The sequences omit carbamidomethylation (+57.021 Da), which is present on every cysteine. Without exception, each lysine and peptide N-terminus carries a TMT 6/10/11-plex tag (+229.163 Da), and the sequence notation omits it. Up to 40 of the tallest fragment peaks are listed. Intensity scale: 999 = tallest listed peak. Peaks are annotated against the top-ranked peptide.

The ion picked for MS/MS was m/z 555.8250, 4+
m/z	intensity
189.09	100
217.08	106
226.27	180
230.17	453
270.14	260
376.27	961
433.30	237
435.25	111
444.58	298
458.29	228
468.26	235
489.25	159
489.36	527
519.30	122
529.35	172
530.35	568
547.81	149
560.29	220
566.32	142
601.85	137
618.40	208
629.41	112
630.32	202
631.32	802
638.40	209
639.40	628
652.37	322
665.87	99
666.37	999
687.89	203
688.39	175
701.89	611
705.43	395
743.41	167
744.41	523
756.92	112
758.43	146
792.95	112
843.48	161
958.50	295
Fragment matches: 189.09 = internal-SE-CO; 217.08 = internal-SE; 230.17 = intact tag; 376.27 = y1; 444.58 = b8^3; 458.29 = b4^2; 468.26 = b9^3; 489.36 = y2; 566.32 = b6^2; 601.85 = b7^2; 618.40 = y3; 666.37 = b8^2; 701.89 = b9^2; 705.43 = y4; 758.43 = b10^2; 792.95 = b11-H2O^2
Rank 1: RKGDSEAEALSEIK (confidence 99%)
Modified residues: only the fixed ones; Theoretical neutral mass: 2219.2730 Da; Intensity explained: 48%; Backbone bonds with an ion: 9 of 13; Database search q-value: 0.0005; From protein: FK506-binding protein 15 (FKBP15, Q5T1M5); Precursor neutral mass: 2219.271 Da; Order not fixed by the main ion series: R1-D4, S5-E6

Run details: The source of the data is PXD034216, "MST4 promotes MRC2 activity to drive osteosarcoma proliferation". The sample was prepared from Homo sapiens. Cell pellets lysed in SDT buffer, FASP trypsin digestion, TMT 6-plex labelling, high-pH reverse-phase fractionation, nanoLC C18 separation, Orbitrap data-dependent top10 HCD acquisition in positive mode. Sample conditions: strain: SaOS-2; material: osteosarcoma cells; tmt mix: MST4 overexpression and empty vector control, three replicates each. The proteins had been digested by trypsin. MS/MS on Orbitrap Fusion, fragmentation by HCD.